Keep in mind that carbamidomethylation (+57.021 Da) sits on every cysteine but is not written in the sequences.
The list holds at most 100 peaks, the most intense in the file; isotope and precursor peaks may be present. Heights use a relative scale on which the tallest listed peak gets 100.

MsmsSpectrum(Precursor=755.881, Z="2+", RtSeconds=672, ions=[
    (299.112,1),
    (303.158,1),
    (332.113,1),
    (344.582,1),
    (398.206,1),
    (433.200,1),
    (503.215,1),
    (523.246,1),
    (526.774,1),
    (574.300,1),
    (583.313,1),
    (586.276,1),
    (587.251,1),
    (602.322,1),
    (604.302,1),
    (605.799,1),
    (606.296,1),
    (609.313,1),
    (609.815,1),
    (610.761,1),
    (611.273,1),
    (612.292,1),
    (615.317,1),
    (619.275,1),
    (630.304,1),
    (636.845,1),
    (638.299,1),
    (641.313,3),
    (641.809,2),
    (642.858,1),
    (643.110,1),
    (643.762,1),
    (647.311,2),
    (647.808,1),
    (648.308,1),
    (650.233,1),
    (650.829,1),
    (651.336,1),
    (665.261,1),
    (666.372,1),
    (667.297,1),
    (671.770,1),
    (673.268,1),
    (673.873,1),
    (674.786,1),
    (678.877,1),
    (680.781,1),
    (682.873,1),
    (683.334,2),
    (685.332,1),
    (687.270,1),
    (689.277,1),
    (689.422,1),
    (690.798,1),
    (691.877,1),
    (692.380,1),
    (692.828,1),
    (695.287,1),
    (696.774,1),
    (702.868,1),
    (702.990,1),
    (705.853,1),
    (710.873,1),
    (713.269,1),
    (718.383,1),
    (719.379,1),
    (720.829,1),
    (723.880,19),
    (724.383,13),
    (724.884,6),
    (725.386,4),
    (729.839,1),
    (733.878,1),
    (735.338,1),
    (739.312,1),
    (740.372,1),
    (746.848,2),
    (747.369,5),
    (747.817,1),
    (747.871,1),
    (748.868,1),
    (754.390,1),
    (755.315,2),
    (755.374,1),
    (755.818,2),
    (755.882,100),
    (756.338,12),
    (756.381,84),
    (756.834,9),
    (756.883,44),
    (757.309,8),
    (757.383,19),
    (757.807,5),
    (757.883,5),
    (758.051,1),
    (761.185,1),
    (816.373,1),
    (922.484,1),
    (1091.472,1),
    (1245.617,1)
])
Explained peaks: 605.80 -> y11++, 641.31 -> y12++, 630.30 -> b6, 647.31 -> b12++, 609.31 -> y12-CH4SO++, 398.21 -> b4-H2O, 612.29 -> b6-H2O, 1091.47 -> b10-H2O, 638.30 -> b12-H2O++, 723.88 -> p-CH4SO++, 747.37 -> p-NH3++, 755.88 -> p++, 606.30 -> y11++ M+1, 609.82 -> y12-CH4SO++ M+1, 641.81 -> y12++ M+1, 647.81 -> b12++ M+1, 648.31 -> b12++ M+2, 724.38 -> p-CH4SO++ M+1, 724.88 -> p-CH4SO++ M+2, 725.39 -> p-CH4SO++ M+3, 747.87 -> p-NH3++ M+1, 756.38 -> p++ M+1, 756.88 -> p++ M+2, 757.38 -> p++ M+3
Top candidate: TKADVDKM(ox)GM(ox)ALAK - high
Modified residues: oxidation on M8 and oxidation on M10
Theoretical neutral mass: 1509.7531 Da
Share of listed intensity explained: 76%
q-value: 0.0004
Precursor neutral mass: 1509.747 Da
Order not shown by the fragments: T1-K2, D4-D6, K7-L12, A13-K14

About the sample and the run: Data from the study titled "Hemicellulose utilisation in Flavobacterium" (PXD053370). Taxon: Flavobacterium sp. F52. Conditions of this sample: strain: DSM2064 (UW101); material: whole cells; medium: minimal A medium with glucose. Peptides were generated by digestion with trypsin. The measurements were made on Orbitrap Fusion.